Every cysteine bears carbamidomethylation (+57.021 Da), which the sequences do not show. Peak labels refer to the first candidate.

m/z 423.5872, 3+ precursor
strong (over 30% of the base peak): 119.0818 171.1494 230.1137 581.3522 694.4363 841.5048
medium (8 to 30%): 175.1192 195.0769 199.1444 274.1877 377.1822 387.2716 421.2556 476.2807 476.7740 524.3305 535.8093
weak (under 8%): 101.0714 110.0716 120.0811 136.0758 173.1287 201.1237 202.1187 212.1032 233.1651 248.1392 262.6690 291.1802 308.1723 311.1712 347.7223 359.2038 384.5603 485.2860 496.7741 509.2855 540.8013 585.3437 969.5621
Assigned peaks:
171.15  a2+
841.50  y7+
581.35  y5+
230.11  TQ internal
694.44  y6+
199.14  b2+
476.77  y8-NH3++
377.18  TQF internal
535.81  y9++
421.26  y7++
175.12  y1+
387.27  y3+
524.33  y4+
274.19  y2+
120.08  Imm-F
101.07  Imm-Q
291.18  y5++
969.56  y8+
212.10  TQ-H2O internal
347.72  y6++
485.29  y8++
110.07  Imm-H
585.34  y10++
262.67  y4++
201.12  VT internal
202.12  TQ-CO internal
173.13  VT-CO internal
308.17  LGH internal
Possible peptides: {"VVTQFLGHIVR": "99%"}
Elemental formula: C59H97N17O14
Precursor mass error: -0.3 ppm
Explained intensity: 84%
Bonds covered: 10 of 10
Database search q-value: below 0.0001
Neutral mass: 1267.740 Da

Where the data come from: This one is from Cupriavidus necator H16. Sample conditions: strain: H16 (DSM 428); genome: GCA_000009285.2; material: whole cells; setting: chemostat steady state; medium: minimal medium, ammonium limitation (fructose carbon source); dilution rate: 0.20 per hour. Proteins were subjected to digestion with trypsin. Setup: Q Exactive HF, HCD.